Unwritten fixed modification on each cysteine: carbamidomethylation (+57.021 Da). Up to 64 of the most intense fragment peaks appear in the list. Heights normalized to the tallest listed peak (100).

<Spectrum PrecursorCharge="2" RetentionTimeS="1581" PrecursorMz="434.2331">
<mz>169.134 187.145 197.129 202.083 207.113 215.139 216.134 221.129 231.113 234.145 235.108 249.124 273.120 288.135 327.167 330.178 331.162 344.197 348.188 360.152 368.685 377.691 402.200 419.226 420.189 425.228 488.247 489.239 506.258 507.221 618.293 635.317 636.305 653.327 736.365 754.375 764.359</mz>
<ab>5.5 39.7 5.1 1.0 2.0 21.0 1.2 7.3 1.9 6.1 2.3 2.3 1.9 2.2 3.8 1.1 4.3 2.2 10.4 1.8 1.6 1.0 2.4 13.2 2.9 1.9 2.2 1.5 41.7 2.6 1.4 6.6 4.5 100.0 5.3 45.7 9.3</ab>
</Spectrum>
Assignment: LTFSANSK
Chance of being right: 99%
Other candidates: -
Formula: C38H62N10O13 | Matched intensity: 94% | Bonds covered: 6 of 7 | Protein: Conserved domain protein (cbdbA1368, A0A916NZY3) | Residues: 386-393 | Measured neutral mass: 866.452 Da | Residues the ladder does not order: S7-K8
Fragment annotation: 187.145 a2, 197.129 b2-H2O, 202.083 int NS, 207.113 int FS-CO, 215.139 b2, 216.134 y2-H2O, 221.129 int TF-CO, 231.113 int TF-H2O, 234.145 y2, 235.108 int FS, 249.124 int TF, 273.120 int SAN, 327.167 y6²⁺, 330.178 y3-H2O, 331.162 y3-NH3, 344.197 b3-H2O, 348.188 y3, 360.152 int SANS, 368.685 y7-H2O²⁺, 377.691 y7²⁺, 402.200 y4-NH3, 419.226 y4, 420.189 int FSAN, 425.228 precursor-H2O²⁺, 488.247 y5-H2O, 506.258 y5, 635.317 y6-H2O, 636.305 y6-NH3, 653.327 y6, 736.365 y7-H2O, 754.375 y7

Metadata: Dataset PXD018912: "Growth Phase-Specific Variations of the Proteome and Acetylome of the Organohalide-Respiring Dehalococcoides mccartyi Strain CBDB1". The sample under study is from Dehalococcoides mccartyi CBDB1. Urea lysis with freeze/thaw and sonication, DTT/IAA, trypsin digestion, C18 desalting; acetyl-lysine peptides enriched with PTMScan antibody beads; nanoLC C18 100 min gradient, Orbitrap Fusion or Q Exactive HF, HCD data-dependent acquisition. The sample: strain: CBDB1; material: cells; medium: carbonate-buffered synthetic medium with acetate, hydrogen and 1,2,3-trichlorobenzene. Digestion protease: trypsin.